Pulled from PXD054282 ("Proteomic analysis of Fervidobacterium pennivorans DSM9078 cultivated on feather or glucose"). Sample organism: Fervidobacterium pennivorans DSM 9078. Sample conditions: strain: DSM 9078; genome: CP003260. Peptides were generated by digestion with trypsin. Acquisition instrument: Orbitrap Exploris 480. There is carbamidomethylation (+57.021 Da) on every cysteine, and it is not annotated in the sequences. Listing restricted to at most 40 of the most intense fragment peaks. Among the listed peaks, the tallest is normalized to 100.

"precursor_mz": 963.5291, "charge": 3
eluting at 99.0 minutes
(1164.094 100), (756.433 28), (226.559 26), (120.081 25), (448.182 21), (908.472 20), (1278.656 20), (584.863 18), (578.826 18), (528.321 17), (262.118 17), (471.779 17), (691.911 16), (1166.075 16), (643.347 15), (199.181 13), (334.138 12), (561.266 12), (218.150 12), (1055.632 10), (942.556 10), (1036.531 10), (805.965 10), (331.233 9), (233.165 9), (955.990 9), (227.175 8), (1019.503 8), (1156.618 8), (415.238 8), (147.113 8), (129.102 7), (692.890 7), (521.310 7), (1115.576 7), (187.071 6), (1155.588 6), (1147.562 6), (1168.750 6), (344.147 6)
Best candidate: ILPHRDPILLVDEVIEQGEDYIIAK (prob. 99%)
Molecular formula: C132H214N32O40 | Explained intensity: 46% | Backbone bonds with an ion: 13 of 24 | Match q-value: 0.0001
Ions assigned: 147.11 is y1, 218.15 is y2, 331.23 is y3, 908.47 is y8, 1036.53 is y9, 1278.66 is y11, 227.18 is b2, 415.24 is b7^2, 942.56 is b8, 471.78 is b8^2, 1055.63 is b9, 528.32 is b9^2, 584.86 is b10^2, 691.91 is b12^2, 756.43 is b13^2, 805.97 is b14^2, 129.10 is y1-18, 1019.50 is y9-17, 1147.56 is y10-18, 199.18 is a2, 187.07 is internal GE, 344.15 is internal VDE